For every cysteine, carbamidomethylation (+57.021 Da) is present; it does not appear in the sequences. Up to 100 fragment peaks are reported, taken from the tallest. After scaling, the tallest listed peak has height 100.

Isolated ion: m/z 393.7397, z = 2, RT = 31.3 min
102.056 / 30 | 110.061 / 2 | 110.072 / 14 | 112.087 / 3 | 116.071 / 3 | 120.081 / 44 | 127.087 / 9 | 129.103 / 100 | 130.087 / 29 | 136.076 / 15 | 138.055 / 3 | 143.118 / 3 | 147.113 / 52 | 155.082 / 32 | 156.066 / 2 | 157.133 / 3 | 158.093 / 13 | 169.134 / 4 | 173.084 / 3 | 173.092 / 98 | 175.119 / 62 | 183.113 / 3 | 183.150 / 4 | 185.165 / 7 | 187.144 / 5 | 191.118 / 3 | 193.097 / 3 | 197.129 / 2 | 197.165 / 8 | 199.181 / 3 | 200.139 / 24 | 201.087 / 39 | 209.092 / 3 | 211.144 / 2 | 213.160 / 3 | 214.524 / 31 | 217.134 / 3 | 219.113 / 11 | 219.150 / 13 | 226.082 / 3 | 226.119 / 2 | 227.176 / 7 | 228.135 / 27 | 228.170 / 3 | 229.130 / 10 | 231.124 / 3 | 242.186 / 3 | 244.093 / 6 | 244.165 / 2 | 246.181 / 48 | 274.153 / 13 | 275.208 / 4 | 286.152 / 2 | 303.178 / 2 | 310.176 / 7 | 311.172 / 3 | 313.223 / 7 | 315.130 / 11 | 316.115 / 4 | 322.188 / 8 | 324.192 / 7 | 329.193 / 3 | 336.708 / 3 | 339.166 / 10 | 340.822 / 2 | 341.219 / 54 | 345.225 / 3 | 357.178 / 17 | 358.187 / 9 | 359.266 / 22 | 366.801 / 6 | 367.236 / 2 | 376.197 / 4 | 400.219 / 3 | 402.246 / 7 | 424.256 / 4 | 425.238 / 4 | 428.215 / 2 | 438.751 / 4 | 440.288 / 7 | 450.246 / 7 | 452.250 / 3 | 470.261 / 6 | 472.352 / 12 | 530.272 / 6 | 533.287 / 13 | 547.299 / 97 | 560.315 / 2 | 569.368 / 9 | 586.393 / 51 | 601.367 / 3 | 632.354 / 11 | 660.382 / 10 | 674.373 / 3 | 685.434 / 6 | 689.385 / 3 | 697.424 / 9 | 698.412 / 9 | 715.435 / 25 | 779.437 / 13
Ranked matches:
- AENLLVK (very high, 99%)
Elemental formula: C35H63N9O11 | Monoisotopic mass: 785.4647 Da | Intensity explained: 48% | Bond coverage: 6 of 6 | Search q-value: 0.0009 | Measured neutral mass: 785.465 Da
Peak identities: 147.113 y1 | 246.181 y2 | 359.266 y3 | 472.352 y4 | 586.393 y5 | 715.435 y6 | 201.087 b2 | 315.130 b3 | 428.215 b4 | 129.103 y1-H2O | 130.087 y1-NH3 | 228.170 y2-H2O | 569.368 y5-NH3 | 697.424 y6-H2O | 698.412 y6-NH3 | 173.092 a2 | 400.219 a4 | 339.166 int(ENL-H2O) | 341.219 int(NLL) | 357.178 int(ENL) | 440.288 int(NLLV) | 470.261 int(ENLL) | 102.056 immonium E

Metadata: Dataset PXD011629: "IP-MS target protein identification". Experimental condition: material: SDS-PAGE gel band of immunoprecipitate; treatment: immunoprecipitation with monoclonal antibody; extract: antibody pull-down, in-gel digest. Proteins were subjected to digestion with trypsin. Fragmentation mode: HCD.